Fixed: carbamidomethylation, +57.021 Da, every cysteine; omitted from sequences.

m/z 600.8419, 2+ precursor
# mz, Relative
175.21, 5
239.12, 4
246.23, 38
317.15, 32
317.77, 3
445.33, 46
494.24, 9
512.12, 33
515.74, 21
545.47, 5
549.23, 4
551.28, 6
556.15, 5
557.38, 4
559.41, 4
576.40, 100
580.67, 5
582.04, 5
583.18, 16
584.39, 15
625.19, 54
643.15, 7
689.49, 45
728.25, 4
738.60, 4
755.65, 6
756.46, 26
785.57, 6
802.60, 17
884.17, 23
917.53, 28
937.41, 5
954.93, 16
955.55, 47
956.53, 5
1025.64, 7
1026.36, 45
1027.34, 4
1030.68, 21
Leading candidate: AVLDLLMQAAR - 0.99
PTMs: none; Elemental formula: C52H93N15O15S; Theoretical neutral mass: 1199.6696 Da; Error: -0.3 ppm; Intensity explained: 82%; Bond coverage: 9 of 10; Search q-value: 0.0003; Order not shown by the fragments: A1-V2
Matched peaks: y1 at 175.21, y2 at 246.23, y3 at 317.15, y4 at 445.33, b5-18 at 494.24, b5 at 512.12, y9(2+) at 515.74, y5-17 at 559.41, y5 at 576.40, b6 at 625.19, y6 at 689.49, b7-18 at 738.60, b7 at 756.46, y7-17 at 785.57, y7 at 802.60, y8 at 917.53, b9-18 at 937.41, b9 at 955.55, b9+i at 956.53, b10 at 1026.36, b10+i at 1027.34, y9 at 1030.68

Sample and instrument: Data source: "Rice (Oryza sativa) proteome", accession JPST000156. Sample species: Oryza sativa. Digest: trypsin. Mass spectrometer used: LTQ Orbitrap. Fragment masses are of low resolution, good to about 0.5 m/z.